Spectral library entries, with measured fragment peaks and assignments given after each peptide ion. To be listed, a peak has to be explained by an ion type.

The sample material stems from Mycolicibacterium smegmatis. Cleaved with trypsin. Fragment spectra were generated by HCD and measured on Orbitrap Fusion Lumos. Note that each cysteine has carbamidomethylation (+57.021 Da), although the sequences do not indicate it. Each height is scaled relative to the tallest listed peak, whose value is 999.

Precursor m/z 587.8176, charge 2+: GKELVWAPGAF
120.080	356	immonium F
155.081	205	int PG
166.086	382	y_1
226.118	329	int APG
237.123	112	y_2
297.155	152	b_3-H2O
391.196	999	y_4
462.233	253	y_5
527.317	162	b_5
713.394	134	b_6
784.438	158	b_7
938.508	123	b_9
Certainty: high, 99%